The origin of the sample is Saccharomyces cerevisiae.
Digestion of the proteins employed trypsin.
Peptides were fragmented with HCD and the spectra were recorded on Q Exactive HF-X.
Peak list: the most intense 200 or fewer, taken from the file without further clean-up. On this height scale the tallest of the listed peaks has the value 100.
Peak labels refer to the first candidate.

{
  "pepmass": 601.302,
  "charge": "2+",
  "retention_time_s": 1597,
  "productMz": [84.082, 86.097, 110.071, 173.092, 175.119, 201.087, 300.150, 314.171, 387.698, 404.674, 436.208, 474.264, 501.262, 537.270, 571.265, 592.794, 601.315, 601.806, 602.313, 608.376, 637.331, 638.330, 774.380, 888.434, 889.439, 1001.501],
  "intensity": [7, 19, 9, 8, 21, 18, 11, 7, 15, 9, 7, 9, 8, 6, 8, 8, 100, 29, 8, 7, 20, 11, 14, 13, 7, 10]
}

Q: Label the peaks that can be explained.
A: 175.119 y1 +R | 474.264 y4 +EAV | 637.331 y5 +Y | 774.380 y6 +H | 387.698 y6 2+ | 888.434 y7 +N | 1001.501 y8 +L | 501.262 y8 2+ | 201.087 b2 +AE | 314.171 b3 +L | 436.208 y7-NH3 2+ | 173.092 a2 | 592.794 prec-NH3 2+ | 86.097 immonium L/I | 110.071 immonium H | 638.330 y5 13C | 889.439 y7 13C

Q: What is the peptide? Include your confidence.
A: {"AELNHYEAVR": 0.99}